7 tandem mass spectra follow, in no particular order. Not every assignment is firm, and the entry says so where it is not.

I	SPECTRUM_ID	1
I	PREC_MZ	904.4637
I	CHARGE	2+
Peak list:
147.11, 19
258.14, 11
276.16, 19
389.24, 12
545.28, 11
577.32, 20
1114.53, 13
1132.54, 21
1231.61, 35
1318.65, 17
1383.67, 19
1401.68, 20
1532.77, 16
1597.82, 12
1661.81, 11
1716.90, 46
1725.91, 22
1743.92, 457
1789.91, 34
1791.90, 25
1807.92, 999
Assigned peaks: y1 (147.11); y2-H2O (258.14); y2 (276.16); y3 (389.24); b4 (545.28); y5 (577.32); b11-H2O (1114.53); b11 (1132.54); b12 (1231.61); b13 (1318.65); b14-H2O (1401.68); b15 (1532.77); b16-CH4SO (1597.82); b16 (1661.81); parent (1807.92)
Match: M(ox)R(me)INPTTSGSGVSTLEK, 0.40

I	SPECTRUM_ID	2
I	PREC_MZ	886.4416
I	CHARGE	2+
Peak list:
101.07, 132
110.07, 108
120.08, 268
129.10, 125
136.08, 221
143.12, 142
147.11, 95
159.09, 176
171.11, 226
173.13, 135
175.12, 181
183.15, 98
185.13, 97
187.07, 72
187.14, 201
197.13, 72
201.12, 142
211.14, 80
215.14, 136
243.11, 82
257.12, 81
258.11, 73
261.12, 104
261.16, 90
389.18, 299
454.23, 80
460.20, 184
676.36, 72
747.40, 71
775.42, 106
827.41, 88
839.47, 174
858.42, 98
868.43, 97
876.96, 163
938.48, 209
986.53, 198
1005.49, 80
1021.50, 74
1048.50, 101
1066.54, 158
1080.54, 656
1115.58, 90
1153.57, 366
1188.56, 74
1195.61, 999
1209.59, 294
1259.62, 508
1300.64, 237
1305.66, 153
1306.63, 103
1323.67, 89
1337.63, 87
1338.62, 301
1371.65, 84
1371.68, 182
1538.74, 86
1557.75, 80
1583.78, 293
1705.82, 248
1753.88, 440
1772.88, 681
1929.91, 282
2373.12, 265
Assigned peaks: Imm-Q (101.07); Imm-F (120.08); y1-H2O (129.10); Imm-Y (136.08); y1 (147.11); a2 (187.14); b2-H2O (197.13); b2 (215.14); internal GEA (258.11); b5-H2O (454.23); y7 (775.42); y15-NH3++ (827.41); y8 (938.48); y9 (1066.54); y10 (1153.57); y11 (1300.64); y12 (1371.68); b14 (1538.74); y14 (1557.75)
Match: TLGEAFSQYGEVLE(me)SK, 0.45 / TLGEAFSQYGE(me)VLESK, 0.45
These differ only in where the modification sits.

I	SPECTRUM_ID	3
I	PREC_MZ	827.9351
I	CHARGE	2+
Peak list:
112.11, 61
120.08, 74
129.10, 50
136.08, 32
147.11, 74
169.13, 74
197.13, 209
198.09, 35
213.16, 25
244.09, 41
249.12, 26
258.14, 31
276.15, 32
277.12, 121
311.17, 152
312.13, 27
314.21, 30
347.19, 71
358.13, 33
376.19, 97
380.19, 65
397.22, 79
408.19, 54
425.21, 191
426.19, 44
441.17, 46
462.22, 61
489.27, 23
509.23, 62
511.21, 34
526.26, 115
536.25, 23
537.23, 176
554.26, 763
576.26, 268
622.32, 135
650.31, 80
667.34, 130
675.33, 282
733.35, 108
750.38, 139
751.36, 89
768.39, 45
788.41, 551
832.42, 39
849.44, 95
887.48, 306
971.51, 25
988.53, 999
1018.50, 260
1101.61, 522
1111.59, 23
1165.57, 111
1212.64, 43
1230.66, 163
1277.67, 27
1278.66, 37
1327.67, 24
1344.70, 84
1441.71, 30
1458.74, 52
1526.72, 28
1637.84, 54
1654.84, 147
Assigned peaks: a1 (112.11); y1-H2O (129.10); y1 (147.11); a2 (169.13); b2 (197.13); internal VL (213.16); internal NE (244.09); y2-H2O (258.14); y2 (276.15); b3 (311.17); internal ITV (314.21); y3 (347.19); internal NNE (358.13); a4 (397.22); b4-NH3 (408.19); b4 (425.21); y4 (462.22); a5 (526.26); b5-H2O (536.25); b5-NH3 (537.23); b5 (554.26); y5 (576.26); b6-NH3 (650.31); b6 (667.34); y6 (675.33); b7-H2O (750.38); b7-NH3 (751.36); b7 (768.39); y7 (788.41); b8-H2O (849.44); y8 (887.48); y9-NH3 (971.51); y9 (988.53); y10 (1101.61); y11-H2O (1212.64); y11 (1230.66); y12-NH3 (1327.67); y12 (1344.70); y13-NH3 (1441.71); y13 (1458.74)
Match: (+26)-IGNNEITVLVNDAEK, 0.70

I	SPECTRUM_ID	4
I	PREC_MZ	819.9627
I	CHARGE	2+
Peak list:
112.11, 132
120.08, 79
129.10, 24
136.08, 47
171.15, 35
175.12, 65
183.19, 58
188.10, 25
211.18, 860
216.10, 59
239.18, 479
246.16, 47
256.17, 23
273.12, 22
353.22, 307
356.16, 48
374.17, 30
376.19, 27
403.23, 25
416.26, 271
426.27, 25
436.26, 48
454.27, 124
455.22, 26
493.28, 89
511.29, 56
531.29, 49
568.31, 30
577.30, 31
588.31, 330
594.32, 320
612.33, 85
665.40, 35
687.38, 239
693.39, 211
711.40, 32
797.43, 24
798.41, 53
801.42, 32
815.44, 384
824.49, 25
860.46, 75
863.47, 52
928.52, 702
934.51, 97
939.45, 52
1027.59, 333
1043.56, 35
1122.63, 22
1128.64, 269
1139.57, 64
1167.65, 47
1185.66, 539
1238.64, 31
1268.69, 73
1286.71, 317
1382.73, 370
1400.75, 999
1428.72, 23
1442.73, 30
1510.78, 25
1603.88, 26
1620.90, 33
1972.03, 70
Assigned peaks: a1 (112.11); y1 (175.12); internal NT-CO (188.10); a2 (211.18); internal NT (216.10); b2 (239.18); y2 (246.16); internal NTG (273.12); b3 (353.22); internal NTGT (374.17); y4 (416.26); a4 (426.27); b4-H2O (436.26); b4 (454.27); b5-H2O (493.28); b5 (511.29); y5 (531.29); y6 (588.31); b6-H2O (594.32); b6 (612.33); y7 (687.38); b7-H2O (693.39); b7 (711.40); y8-H2O (797.43); y8-NH3 (798.41); y8 (815.44); b8 (824.49); y9 (928.52); y10 (1027.59); y11 (1128.64); y12-H2O (1167.65); y12 (1185.66); y13-H2O (1268.69); y13 (1286.71); y14-H2O (1382.73); y14 (1400.75)
Match: (+26)-IVNTGTVLQVGDGIAR, 0.80

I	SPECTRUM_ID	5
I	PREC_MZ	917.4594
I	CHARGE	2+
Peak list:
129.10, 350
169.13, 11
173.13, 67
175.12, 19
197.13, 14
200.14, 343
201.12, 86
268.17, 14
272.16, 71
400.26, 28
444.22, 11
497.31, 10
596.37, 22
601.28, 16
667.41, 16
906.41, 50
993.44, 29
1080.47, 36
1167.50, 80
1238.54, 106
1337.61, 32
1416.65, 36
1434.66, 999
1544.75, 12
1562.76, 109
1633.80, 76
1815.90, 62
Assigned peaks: internal PV-CO (169.13); a2 (173.13); y1 (175.12); internal PV (197.13); internal AK (200.14); b2 (201.12); internal PVA (268.17); b3 (272.16); b4 (400.26); y4 (444.22); b5 (497.31); b6 (596.37); b7 (667.41); y7 (906.41); y8 (993.44); y9 (1080.47); y10 (1167.50); y11 (1238.54); y12 (1337.61); y13-H2O (1416.65); y13 (1434.66); y14 (1562.76); y15 (1633.80)
Match: TVAKPVASSSPW(ox)YGPDR, 0.65 / TVAKPVASSSP(ox)WYGPDR, 0.10
These differ only in where the modification sits.

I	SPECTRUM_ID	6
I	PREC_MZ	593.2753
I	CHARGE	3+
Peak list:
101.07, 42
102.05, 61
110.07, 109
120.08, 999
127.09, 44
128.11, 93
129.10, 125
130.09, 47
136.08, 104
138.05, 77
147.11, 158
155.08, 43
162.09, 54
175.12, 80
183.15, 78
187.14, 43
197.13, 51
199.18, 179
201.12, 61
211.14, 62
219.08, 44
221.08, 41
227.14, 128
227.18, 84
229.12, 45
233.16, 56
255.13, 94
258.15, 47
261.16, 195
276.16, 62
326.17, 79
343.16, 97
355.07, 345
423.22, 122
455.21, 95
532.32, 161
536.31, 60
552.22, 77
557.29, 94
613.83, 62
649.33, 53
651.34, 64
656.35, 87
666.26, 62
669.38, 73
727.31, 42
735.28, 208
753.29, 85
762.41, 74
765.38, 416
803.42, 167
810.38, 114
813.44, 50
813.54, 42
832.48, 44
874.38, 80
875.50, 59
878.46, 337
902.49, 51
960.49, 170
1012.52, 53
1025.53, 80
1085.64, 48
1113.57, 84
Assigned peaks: Imm-E (102.05); Imm-F (120.08); y1-H2O (129.10); y1-NH3 (130.09); y1 (147.11); b2-CH4SO (155.08); internal DI-CO (201.12); b2 (219.08); internal DI (229.12); internal FI-CO (233.16); y2-H2O (258.15); internal FI (261.16); y2 (276.16); y5++ (326.17); internal IND (343.16); y3 (423.22); y4 (536.31); b5 (552.22); y5 (651.34); b6 (666.26); b7-H2O (735.28); b7 (753.29); y6 (765.38); y7 (878.46); y8 (1025.53)
Match: AM(ox)GIM(diox)NSFINDIFEK, 0.85
Molecular formula: C77H120N18O26S2 | Backbone bonds with an ion: 11 of 14

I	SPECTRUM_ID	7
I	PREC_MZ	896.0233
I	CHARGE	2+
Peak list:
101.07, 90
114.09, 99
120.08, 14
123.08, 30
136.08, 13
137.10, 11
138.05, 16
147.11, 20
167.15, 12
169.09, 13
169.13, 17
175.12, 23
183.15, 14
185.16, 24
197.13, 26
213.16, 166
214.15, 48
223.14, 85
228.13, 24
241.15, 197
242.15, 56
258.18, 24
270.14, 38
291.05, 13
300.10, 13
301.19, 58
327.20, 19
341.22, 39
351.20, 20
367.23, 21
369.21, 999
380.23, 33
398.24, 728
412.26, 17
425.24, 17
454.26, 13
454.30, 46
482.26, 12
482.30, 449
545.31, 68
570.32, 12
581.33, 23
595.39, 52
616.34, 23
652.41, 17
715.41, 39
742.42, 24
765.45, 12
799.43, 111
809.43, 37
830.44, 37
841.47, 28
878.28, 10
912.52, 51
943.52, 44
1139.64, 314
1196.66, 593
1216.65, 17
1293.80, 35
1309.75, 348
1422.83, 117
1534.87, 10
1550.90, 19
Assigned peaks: Imm-Q (101.07); a1 (114.09); Imm-F (120.08); y1 (147.11); internal PV-CO (169.13); internal PV (197.13); a2 (213.16); internal QI-CO (214.15); b2-H2O (223.14); internal VQ (228.13); b2 (241.15); internal QI (242.15); y3 (301.19); a3 (341.22); b3-H2O (351.20); internal IGPV (367.23); b3 (369.21); y4-H2O (380.23); y4 (398.24); internal QIIG (412.26); internal PVLD (425.24); a4 (454.30); b4 (482.30); y5 (545.31); y11++ (570.32); y6 (616.34); b6 (652.41); y7 (715.41); y8 (830.44); y9 (943.52); y11 (1139.64); y12 (1196.66); y13 (1309.75); y14 (1422.83); y15 (1550.90)
Match: (ac)-VVQIIGPVLDVAFPPGK, 0.90
Molecular formula: C86H139N19O22 | Backbone bonds with an ion: 13 of 16

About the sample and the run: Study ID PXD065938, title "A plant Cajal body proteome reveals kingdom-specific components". Source organism: Nicotiana benthamiana. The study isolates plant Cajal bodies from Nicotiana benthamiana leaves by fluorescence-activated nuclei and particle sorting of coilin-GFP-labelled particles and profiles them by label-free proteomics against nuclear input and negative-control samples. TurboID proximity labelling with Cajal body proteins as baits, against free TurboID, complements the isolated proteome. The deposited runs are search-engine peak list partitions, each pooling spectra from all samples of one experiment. Proteins were cut into peptides with trypsin. The peak lists were processed by MaxQuant, which moves fragments of known charge to their 1+ m/z.